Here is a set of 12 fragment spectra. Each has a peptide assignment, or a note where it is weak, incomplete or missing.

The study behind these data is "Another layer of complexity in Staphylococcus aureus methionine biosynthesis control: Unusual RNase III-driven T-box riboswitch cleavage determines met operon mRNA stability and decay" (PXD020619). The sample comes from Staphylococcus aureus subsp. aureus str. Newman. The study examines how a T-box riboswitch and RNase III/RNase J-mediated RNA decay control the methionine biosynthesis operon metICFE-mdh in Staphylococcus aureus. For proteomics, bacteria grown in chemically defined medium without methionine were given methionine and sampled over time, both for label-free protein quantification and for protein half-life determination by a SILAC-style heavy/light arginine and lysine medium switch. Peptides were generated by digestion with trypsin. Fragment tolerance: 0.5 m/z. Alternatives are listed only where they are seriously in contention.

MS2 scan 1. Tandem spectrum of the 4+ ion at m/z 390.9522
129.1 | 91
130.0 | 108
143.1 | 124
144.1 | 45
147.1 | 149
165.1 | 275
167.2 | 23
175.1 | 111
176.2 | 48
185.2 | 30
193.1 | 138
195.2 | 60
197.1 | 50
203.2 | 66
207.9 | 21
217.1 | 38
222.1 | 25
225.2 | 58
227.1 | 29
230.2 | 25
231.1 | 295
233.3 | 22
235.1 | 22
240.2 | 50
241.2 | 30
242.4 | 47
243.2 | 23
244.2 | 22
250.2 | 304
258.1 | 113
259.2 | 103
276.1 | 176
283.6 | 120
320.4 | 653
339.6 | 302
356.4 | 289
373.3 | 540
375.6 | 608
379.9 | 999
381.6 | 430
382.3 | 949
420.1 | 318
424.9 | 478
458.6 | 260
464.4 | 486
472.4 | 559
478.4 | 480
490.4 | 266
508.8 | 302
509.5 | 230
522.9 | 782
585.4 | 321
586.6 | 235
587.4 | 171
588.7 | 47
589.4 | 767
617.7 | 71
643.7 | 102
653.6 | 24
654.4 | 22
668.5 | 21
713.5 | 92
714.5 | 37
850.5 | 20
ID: (cam)-LREEQHGHQIEK
Confidence: more likely than not
Neutral mass: 1559.780 Da
Explained peaks: 147.1 (y1) | 276.1 (y2) | 195.2 (y3^2) | 356.4 (y6^2) | 424.9 (y7^2) | 283.6 (y7^3) | 617.7 (y10^2) | 464.4 (y11^3) | 585.4 (b4) | 713.5 (b5) | 850.5 (b6) | 522.9 (b8^2) | 586.6 (b9^2) | 643.7 (b10^2) | 472.4 (b11^3) | 129.1 (y1-18) | 130.0 (y1-17) | 258.1 (y2-18) | 143.1 (a1) | 714.5 (b5+i)

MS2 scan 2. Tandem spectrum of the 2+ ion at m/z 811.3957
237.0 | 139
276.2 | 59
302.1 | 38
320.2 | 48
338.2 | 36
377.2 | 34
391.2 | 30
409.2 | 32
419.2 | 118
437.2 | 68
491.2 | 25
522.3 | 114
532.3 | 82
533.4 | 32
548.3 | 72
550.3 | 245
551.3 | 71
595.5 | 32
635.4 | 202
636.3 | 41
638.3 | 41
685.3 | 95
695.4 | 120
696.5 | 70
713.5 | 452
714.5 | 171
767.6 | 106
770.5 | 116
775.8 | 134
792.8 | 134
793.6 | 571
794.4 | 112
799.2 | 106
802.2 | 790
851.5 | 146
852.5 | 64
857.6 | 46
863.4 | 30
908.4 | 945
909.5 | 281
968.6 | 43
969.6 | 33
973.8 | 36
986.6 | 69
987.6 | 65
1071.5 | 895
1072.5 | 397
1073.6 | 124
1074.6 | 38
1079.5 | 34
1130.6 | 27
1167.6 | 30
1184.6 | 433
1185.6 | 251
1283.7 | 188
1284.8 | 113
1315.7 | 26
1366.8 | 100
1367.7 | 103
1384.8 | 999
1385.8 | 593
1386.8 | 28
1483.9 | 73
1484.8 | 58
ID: HVTVLYGSESGNAMR as its M+1 isotope
Confidence: almost certain
Monoisotopic mass: 1619.7726 Da
Matched intensity: 82%
Neutral mass: 1620.777 Da (M+1 peak)
Explained peaks: 377.2 (y3) | 491.2 (y4) | 548.3 (y5) | 635.4 (y6) | 851.5 (y8) | 908.4 (y9) | 1071.5 (y10) | 1184.6 (y11) | 1283.7 (y12) | 1384.8 (y13) | 1483.9 (y14) | 338.2 (b3) | 437.2 (b4) | 550.3 (b5) | 713.5 (b6) | 770.5 (b7) | 857.6 (b8) | 986.6 (b9) | 1130.6 (b11) | 1315.7 (b13) | 1167.6 (y11-17) | 1366.8 (y13-18) | 1367.7 (y13-17) | 320.2 (b3-18) | 419.2 (b4-18) | 532.3 (b5-18) | 695.4 (b6-18) | 968.6 (b9-18) | 409.2 (a4) | 522.3 (a5) | 802.2 (p-18^2) | 551.3 (b5+i) | 636.3 (y6+i) | 696.5 (b6-18+i) | 714.5 (b6+i) | 852.5 (y8+i) | 909.5 (y9+i) | 969.6 (b9-18+i) | 1072.5 (y10+i) | 1185.6 (y11+i) | 1284.8 (y12+i) | 1385.8 (y13+i) | 1484.8 (y14+i)

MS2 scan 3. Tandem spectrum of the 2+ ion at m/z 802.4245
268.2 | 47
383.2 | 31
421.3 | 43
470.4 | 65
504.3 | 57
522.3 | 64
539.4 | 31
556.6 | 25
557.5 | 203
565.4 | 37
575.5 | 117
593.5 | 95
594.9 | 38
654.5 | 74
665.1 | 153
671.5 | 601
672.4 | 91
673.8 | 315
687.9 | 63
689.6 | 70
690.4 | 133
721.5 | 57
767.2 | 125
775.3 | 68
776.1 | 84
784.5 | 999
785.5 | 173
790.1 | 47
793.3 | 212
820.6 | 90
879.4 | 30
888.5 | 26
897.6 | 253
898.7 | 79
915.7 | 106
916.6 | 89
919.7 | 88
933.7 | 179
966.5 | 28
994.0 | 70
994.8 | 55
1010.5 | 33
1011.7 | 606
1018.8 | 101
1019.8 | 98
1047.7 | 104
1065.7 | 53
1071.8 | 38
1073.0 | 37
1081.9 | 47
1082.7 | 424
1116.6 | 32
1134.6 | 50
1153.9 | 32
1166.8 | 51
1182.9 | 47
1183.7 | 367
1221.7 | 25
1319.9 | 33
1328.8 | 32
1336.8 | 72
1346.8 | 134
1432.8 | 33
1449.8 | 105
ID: SGIYTANLINSSDIK(+8)
Confidence: almost certain
Monoisotopic mass: 1602.8345 Da
Matched intensity: 81%
Neutral mass: 1602.834 Da
Explained peaks: 268.2 (y2) | 383.2 (y3) | 470.4 (y4) | 557.5 (y5) | 671.5 (y6) | 784.5 (y7) | 897.6 (y8) | 1011.7 (y9) | 1082.7 (y10) | 1183.7 (y11) | 1346.8 (y12) | 673.8 (y12^2) | 421.3 (b4) | 522.3 (b5) | 593.5 (b6) | 820.6 (b8) | 933.7 (b9) | 1047.7 (b10) | 1134.6 (b11) | 1221.7 (b12) | 1336.8 (b13) | 1449.8 (b14) | 539.4 (y5-18) | 654.5 (y6-17) | 1065.7 (y10-17) | 1166.8 (y11-17) | 1328.8 (y12-18) | 665.1 (y12-18^2) | 721.5 (y13-18^2) | 504.3 (b5-18) | 575.5 (b6-18) | 689.6 (b7-18) | 690.4 (b7-17) | 915.7 (b9-18) | 1116.6 (b11-18) | 1432.8 (b14-17) | 565.4 (a6) | 672.4 (y6+i) | 785.5 (y7+i) | 898.7 (y8+i)

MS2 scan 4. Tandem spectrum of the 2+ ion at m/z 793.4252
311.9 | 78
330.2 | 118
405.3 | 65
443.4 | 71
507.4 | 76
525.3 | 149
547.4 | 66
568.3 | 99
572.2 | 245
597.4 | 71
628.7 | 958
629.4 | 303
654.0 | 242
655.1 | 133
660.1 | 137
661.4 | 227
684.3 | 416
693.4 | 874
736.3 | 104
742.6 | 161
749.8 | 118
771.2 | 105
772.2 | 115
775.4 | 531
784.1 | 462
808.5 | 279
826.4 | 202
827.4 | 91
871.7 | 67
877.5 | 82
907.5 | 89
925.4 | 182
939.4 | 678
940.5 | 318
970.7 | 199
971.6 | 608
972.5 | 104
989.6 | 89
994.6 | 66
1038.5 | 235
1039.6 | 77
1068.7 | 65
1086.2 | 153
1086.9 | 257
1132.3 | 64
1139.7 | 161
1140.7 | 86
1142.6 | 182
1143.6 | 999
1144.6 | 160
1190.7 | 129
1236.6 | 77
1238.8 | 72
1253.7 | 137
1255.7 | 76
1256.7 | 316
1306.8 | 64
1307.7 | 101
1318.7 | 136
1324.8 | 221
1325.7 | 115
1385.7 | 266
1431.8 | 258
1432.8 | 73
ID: SLELGDYFK(+8)EQLK(+8)
Confidence: almost certain
Monoisotopic mass: 1584.8370 Da
Matched intensity: 51%
Neutral mass: 1584.836 Da
Explained peaks: 525.3 (y4) | 661.4 (y5) | 808.5 (y6) | 971.6 (y7) | 1143.6 (y9) | 1256.7 (y10) | 628.7 (y10^2) | 1385.7 (y11) | 693.4 (y11^2) | 330.2 (b3) | 443.4 (b4) | 925.4 (b8) | 1190.7 (b10) | 1318.7 (b11) | 660.1 (b11^2) | 1431.8 (b12) | 507.4 (y4-18) | 1068.7 (y8-18) | 1238.8 (y10-18) | 597.4 (b6-18) | 907.5 (b8-18) | 784.1 (p-18^2) | 972.5 (y7+i) | 1144.6 (y9+i) | 1432.8 (b12+i)

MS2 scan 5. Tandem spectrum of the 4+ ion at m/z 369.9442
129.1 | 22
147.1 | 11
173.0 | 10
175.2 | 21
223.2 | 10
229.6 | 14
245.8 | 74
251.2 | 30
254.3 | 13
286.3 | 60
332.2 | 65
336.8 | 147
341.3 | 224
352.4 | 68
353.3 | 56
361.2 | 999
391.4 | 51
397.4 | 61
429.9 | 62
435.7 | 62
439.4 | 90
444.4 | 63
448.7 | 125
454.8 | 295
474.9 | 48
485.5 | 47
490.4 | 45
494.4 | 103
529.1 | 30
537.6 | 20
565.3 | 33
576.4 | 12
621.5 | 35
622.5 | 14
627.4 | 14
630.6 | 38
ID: N(deam)GDKIAHLHSANAK
Confidence: highly likely
Monoisotopic mass: 1475.7481 Da
Matched intensity: 27%
Neutral mass: 1475.748 Da
Explained peaks: 332.2 (y3) | 490.4 (y5) | 439.4 (y8^2) | 474.9 (y9^2) | 454.8 (y13^3) | 494.4 (b9^2) | 630.6 (b12^2) | 129.1 (y1-18) | 448.7 (y13-18^3)

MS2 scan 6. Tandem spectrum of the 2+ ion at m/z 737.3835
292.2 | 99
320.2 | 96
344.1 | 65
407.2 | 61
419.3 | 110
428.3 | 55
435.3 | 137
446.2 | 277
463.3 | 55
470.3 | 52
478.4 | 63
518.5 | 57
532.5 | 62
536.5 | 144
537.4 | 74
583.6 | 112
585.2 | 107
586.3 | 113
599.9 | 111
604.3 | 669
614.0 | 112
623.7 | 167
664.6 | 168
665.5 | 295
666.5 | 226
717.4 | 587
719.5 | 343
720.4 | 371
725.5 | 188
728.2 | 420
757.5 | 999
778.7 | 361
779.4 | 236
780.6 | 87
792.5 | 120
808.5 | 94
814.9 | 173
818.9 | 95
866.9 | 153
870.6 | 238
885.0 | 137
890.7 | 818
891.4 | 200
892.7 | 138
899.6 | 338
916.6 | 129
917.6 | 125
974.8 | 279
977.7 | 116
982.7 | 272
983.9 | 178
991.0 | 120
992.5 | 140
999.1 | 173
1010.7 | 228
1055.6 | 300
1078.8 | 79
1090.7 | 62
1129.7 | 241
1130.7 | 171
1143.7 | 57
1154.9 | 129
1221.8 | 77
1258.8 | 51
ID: (cam)-DFVNALPTLPDSK
Confidence: more likely than not
Neutral mass: 1472.752 Da
Explained peaks: 446.2 (y4) | 757.5 (y7) | 870.6 (y8) | 1055.6 (y10) | 320.2 (b2) | 419.3 (b3) | 604.3 (b5) | 717.4 (b6) | 428.3 (y4-18) | 586.3 (b5-18) | 1010.7 (b9-18) | 292.2 (a2) | 728.2 (p-18^2)

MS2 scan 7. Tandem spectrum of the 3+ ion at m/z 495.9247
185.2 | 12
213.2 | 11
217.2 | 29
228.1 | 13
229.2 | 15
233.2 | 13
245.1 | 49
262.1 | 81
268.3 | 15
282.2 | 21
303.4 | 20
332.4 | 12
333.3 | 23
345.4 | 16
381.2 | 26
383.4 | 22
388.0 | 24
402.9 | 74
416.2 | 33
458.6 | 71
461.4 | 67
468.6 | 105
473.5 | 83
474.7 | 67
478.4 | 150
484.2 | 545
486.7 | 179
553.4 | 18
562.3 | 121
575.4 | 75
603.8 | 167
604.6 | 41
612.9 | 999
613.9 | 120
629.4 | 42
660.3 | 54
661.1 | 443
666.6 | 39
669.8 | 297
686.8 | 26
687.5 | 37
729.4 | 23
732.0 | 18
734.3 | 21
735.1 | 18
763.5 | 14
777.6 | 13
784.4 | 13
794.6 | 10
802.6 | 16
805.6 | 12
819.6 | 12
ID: FNTEVTENLM(ox)K(+8)K(+8)
Confidence: almost certain
Monoisotopic mass: 1484.7516 Da
Matched intensity: 53%
Neutral mass: 1484.752 Da
Explained peaks: 333.3 (y5^2) | 562.3 (y9^2) | 612.9 (y10^2) | 669.8 (y11^2) | 262.1 (b2) | 468.6 (b8^2) | 666.6 (b11^2) | 603.8 (y10-18^2) | 661.1 (y11-18^2) | 245.1 (b2-17)

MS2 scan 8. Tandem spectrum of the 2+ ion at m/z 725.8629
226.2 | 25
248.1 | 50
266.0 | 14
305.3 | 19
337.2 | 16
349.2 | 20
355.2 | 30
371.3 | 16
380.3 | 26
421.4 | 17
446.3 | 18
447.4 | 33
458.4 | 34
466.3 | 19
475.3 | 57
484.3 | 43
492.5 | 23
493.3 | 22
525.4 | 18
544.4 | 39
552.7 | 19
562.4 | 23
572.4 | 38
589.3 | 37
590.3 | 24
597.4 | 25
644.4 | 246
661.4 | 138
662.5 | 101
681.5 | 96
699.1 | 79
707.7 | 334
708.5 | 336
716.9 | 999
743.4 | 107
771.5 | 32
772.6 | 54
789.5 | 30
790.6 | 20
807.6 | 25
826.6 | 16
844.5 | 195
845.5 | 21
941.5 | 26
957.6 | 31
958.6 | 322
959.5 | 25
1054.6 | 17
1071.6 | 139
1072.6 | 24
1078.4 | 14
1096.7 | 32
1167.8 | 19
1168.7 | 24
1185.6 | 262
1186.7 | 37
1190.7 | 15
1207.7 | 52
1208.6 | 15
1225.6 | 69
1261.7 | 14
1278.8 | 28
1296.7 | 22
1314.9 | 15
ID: EK(+8)NLNTVC(cam)EEAK(+8)
Confidence: almost certain
Monoisotopic mass: 1449.7104 Da
Matched intensity: 72%
Neutral mass: 1449.711 Da
Explained peaks: 226.2 (y2) | 355.2 (y3) | 484.3 (y4) | 644.4 (y5) | 743.4 (y6) | 844.5 (y7) | 958.6 (y8) | 1071.6 (y9) | 1185.6 (y10) | 661.4 (y11^2) | 380.3 (b3) | 493.3 (b4) | 708.5 (b6) | 807.6 (b7) | 1096.7 (b9) | 1225.6 (b10) | 1296.7 (b11) | 941.5 (y8-17) | 248.1 (b2-18) | 475.3 (b4-18) | 589.3 (b5-18) | 789.5 (b7-18) | 1207.7 (b10-18) | 1278.8 (b11-18) | 716.9 (p-18^2) | 845.5 (y7+i) | 959.5 (y8+i) | 1072.6 (y9+i) | 1186.7 (y10+i)

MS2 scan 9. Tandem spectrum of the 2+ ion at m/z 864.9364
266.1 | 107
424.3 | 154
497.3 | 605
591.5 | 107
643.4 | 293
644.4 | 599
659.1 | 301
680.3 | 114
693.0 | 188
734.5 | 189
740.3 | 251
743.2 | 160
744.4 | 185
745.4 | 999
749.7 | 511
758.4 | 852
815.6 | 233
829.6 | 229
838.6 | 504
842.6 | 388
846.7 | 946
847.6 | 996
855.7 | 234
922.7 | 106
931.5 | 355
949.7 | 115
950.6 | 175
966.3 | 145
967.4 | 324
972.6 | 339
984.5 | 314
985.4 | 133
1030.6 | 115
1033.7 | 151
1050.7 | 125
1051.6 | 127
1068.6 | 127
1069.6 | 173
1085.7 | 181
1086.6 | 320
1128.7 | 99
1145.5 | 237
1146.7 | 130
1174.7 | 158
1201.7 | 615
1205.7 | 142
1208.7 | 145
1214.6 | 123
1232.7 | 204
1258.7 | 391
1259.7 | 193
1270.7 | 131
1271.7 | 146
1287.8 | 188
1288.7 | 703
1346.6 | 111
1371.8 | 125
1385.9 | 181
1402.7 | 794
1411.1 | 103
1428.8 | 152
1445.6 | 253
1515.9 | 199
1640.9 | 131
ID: VNLNSDNNLTFNVEK(+8)
Confidence: almost certain
Monoisotopic mass: 1727.8570 Da
Matched intensity: 53%
Neutral mass: 1727.858 Da
Explained peaks: 497.3 (y4) | 644.4 (y5) | 745.4 (y6) | 972.6 (y8) | 1086.6 (y9) | 1201.7 (y10) | 1288.7 (y11) | 1402.7 (y12) | 1515.9 (y13) | 758.4 (y13^2) | 815.6 (y14^2) | 643.4 (b6) | 984.5 (b9) | 1085.7 (b10) | 1232.7 (b11) | 1346.6 (b12) | 1445.6 (b13) | 266.1 (y2-18) | 1069.6 (y9-17) | 1270.7 (y11-18) | 1271.7 (y11-17) | 693.0 (y12-18^2) | 424.3 (b4-17) | 740.3 (b7-17) | 967.4 (b9-17) | 1214.6 (b11-18) | 1428.8 (b13-17) | 1068.6 (y9-18 or b10-17) | 985.4 (b9+i)

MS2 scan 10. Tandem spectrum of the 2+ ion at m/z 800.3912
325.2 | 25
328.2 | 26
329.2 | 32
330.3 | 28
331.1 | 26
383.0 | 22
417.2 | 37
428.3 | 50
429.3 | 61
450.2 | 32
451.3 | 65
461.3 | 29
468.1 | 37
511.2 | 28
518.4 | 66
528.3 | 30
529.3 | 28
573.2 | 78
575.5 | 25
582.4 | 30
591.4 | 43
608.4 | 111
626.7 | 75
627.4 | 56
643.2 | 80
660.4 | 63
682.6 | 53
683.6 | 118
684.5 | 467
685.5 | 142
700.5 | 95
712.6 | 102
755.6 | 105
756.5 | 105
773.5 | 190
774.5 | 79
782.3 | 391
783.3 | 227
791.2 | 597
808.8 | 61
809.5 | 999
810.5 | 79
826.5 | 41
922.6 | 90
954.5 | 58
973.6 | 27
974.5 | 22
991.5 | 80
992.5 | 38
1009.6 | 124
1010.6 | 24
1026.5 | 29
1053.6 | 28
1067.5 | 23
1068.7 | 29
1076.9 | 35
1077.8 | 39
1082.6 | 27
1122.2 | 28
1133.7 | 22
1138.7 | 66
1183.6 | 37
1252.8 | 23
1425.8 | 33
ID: EAFNESIPH(cam)TIER
Confidence: about even
Other candidates: EAFNESIPH(cam)TLER (about even)
Neutral mass: 1598.768 Da
Explained peaks for the leading candidate: 417.2 (y3) | 518.4 (y4) | 712.6 (y5) | 809.5 (y6) | 922.6 (y7) | 1009.6 (y8) | 1138.7 (y9) | 1252.8 (y10) | 700.5 (y11^2) | 591.4 (b5) | 1082.6 (b9) | 1183.6 (b10) | 1425.8 (b12) | 573.2 (b5-18) | 660.4 (b6-18) | 773.5 (b7-18) | 791.2 (p-18^2) | 810.5 (y6+i) | 1010.6 (y8+i)

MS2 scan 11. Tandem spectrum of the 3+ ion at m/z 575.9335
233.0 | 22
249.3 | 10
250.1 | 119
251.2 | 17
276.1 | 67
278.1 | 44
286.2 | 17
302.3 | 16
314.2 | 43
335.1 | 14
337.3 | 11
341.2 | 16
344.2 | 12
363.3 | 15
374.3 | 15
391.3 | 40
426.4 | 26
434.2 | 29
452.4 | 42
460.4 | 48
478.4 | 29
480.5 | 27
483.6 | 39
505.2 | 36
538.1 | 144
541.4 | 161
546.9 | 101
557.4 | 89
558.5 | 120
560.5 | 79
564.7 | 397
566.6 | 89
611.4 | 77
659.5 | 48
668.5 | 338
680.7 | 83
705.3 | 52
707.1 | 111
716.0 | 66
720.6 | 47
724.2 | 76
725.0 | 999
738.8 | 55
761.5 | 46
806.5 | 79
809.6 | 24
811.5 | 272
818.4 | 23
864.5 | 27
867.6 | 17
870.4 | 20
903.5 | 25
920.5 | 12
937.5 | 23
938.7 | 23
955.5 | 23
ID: NYLNEHHIDFEER(+10)
Confidence: almost certain
Monoisotopic mass: 1724.7782 Da
Matched intensity: 50%
Neutral mass: 1724.779 Da
Explained peaks: 314.2 (y2) | 705.3 (y5) | 818.4 (y6) | 955.5 (y7) | 478.4 (y7^2) | 546.9 (y8^2) | 611.4 (y9^2) | 668.5 (y10^2) | 725.0 (y11^2) | 806.5 (y12^2) | 278.1 (b2) | 391.3 (b3) | 505.2 (b4) | 707.1 (b11^2) | 250.1 (a2) | 538.1 (y12^3 or y8-18^2)

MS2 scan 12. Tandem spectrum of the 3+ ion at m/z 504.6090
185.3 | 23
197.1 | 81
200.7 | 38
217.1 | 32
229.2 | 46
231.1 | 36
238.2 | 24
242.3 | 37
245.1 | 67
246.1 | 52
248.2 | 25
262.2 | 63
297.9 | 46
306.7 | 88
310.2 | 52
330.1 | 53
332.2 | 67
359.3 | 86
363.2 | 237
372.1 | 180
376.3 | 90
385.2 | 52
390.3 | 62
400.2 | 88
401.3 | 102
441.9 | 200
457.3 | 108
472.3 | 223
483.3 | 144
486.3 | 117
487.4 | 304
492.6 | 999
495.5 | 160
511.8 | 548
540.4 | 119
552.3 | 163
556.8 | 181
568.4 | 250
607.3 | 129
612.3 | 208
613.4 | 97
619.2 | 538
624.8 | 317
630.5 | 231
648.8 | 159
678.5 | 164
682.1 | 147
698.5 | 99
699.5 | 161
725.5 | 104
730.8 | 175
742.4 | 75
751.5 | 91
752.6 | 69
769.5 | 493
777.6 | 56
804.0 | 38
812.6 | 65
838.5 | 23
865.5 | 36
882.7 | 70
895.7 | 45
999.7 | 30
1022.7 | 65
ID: MNLIPTVIETTNR(+10)
Confidence: almost certain
Monoisotopic mass: 1510.8053 Da
Matched intensity: 40%
Neutral mass: 1510.805 Da
Explained peaks: 185.3 (y1) | 400.2 (y3) | 200.7 (y3^2) | 630.5 (y5) | 372.1 (y6^2) | 359.3 (b3) | 769.5 (b7) | 385.2 (b7^2) | 882.7 (b8) | 441.9 (b8^2) | 556.8 (b10^2) | 607.3 (b11^2) | 483.3 (y4-18) | 1022.7 (y9-18) | 511.8 (y9-18^2) | 568.4 (y10-18^2) | 682.1 (y12-18^2) | 229.2 (b2-17) | 552.3 (b5-17) | 751.5 (b7-18) | 376.3 (b7-18^2) | 865.5 (b8-17) | 472.3 (b4 or y8^2)